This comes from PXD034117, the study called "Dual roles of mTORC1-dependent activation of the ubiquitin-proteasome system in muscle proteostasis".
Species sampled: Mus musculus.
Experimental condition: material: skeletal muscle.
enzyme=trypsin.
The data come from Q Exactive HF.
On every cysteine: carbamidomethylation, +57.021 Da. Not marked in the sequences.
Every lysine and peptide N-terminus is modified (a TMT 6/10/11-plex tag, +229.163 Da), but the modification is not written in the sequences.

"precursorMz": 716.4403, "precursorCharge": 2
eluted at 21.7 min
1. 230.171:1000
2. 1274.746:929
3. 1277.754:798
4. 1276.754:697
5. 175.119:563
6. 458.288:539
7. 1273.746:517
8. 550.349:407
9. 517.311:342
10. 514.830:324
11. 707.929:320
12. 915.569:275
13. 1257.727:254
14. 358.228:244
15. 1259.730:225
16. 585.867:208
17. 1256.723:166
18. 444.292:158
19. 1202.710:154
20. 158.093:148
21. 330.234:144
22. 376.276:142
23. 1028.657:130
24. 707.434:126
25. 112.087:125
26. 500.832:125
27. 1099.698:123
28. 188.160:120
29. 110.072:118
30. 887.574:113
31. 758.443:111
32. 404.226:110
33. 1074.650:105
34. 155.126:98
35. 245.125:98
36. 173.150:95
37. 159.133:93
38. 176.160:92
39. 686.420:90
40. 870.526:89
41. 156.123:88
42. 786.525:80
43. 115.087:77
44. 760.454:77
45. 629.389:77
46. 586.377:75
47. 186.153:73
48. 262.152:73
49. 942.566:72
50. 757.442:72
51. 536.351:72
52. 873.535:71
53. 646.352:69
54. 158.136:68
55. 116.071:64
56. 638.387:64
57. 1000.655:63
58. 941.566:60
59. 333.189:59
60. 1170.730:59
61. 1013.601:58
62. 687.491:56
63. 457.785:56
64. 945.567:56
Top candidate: QKAEIAASR
Confidence in the match: confident
Elemental formula: C56[13C]8H112N16[15N]2O18 | Calculated mass: 1430.8611 Da | Intensity explained: 49% | Order not fixed by the main ion series: K2-A3
Assignments: y1 (175.119); y2 (262.152); y3 (333.189); y4 (404.226); y5 (517.311); y6 (646.352); y8 (1074.650); b1 (358.228); b3 (786.525); b4 (915.569); b4++ (458.288); b5 (1028.657); b5++ (514.830); b6 (1099.698); b6++ (550.349); b7 (1170.730); b7++ (585.867); b8++ (629.389); y1-NH3 (158.093); y2-NH3 (245.125); a1 (330.234); a2 (687.491); a4 (887.574); a5 (1000.655); precursor-H2O++ (707.434); precursor-NH3++ (707.929); R-NH3 immonium (112.087); intact tag (230.171)